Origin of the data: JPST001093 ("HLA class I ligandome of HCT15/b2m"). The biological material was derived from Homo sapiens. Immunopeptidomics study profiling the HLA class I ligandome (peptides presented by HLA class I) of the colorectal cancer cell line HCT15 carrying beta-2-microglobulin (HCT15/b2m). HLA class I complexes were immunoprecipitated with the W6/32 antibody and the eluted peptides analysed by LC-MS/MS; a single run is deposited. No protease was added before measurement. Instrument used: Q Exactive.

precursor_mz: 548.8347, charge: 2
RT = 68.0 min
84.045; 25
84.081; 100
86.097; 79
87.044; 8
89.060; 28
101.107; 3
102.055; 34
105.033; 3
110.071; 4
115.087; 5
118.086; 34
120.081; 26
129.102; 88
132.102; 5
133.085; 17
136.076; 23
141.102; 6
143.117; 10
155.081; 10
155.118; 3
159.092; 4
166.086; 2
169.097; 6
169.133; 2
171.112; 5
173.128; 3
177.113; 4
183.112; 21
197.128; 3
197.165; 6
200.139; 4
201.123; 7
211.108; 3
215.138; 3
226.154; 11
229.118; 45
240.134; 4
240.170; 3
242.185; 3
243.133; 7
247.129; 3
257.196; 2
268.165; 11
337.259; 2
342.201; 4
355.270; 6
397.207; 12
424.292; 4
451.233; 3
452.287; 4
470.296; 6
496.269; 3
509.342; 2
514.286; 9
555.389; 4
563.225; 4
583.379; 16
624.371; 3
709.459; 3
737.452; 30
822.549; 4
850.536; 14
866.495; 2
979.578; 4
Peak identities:
84.045: immonium E-H2O
84.081: immonium K-NH3
86.097: immonium L/I
101.107: a1
102.055: immonium E
118.086: y1
229.118: y2-H2O
242.185: b2
247.129: y2
268.165: int. IPG
337.259: b3-H2O
342.201: y3-H2O
355.270: b3
397.207: int. PGLE
452.287: b4-H2O
470.296: b4
514.286: y5
555.389: a5
583.379: b5
709.459: a7
737.452: b7
850.536: b8
979.578: b9
Proposed peptide: KLLDIPGLEV
Match probability: 0.99
PTMs: none
Precursor error: +0.8 ppm
Backbone bonds with an ion: 7 of 9
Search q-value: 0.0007
Protein match: Phosphopantothenoylcysteine decarboxylase (PPCDC, Q96CD2)
Protein positions: 39-48
Protein's organism: Homo sapiens
Residues whose order the peaks leave open: K1-L2, P6-G7